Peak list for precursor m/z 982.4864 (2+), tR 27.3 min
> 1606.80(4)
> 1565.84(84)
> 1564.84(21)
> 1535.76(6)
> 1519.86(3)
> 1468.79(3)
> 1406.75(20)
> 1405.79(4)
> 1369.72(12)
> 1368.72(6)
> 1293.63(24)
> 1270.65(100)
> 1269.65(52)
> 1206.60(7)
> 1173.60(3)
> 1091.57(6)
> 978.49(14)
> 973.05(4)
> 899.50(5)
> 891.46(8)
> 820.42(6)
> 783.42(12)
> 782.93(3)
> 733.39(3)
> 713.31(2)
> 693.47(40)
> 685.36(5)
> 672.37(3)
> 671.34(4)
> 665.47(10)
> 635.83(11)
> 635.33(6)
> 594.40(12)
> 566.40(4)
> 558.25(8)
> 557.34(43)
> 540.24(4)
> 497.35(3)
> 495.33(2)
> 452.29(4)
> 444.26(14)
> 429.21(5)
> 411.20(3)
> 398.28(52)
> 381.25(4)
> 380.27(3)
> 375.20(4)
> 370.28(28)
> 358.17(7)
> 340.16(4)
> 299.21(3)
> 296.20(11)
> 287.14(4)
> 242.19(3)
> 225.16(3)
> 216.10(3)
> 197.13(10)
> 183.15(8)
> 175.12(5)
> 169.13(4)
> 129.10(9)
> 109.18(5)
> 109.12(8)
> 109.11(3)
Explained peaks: {"y1+": 175.12, "y3+": 375.20, "y7+": 733.39, "y8+": 820.42, "y9+": 891.46, "y10+": 978.49, "y11+": 1091.57, "y12+": 1206.60, "y13+": 1293.63, "y15+": 1535.76, "y16+": 1606.80, "b3+": 216.10, "b4+": 287.14, "b5+": 358.17, "b6+": 429.21, "b7+": 558.25, "b8+": 671.34, "b5-H2O+": 340.16, "b6-H2O+": 411.20, "b7-H2O+": 540.24}
Ranked matches:
#1 SGAAAAEISDLSASSTAVAER: 99%
Modifications: none
Formula: C79H134N24O34
Calculated mass: 1962.9494 Da
Cleavages seen: 14 of 20
Protein: Methyl-accepting chemotaxis protein (DVU_0591, Q72EI7)
Species: Nitratidesulfovibrio vulgaris
Precursor neutral mass: 1962.958 Da
Order taken from the database: S1-A3, S15-V18, A19-E20
Likely co-fragmented peptide: KLGVPVVPGSEGAVDIPTAR/2 at m/z 981.56, with b2+ 242.19, b3+ 299.21, b4+ 398.28, y4+ 444.26, b5+ 495.33, y5+ 557.34, b6+ 594.40, y6+ 672.37, b7+ 693.47, y9+ 899.50, y13+ 1269.65, y14+ 1368.72, y16+ 1564.84

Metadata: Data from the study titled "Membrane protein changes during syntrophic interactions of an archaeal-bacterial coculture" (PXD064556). Species listed for the study: Nitratidesulfovibrio vulgaris str. Hildenborough and Methanococcus maripaludis S2. Recorded for this sample: material: whole cells; medium: CCMA medium, anaerobic, 37 °C; time: stationary phase. Proteolysis was carried out with trypsin. Acquired on Orbitrap Exploris 480 with HCD.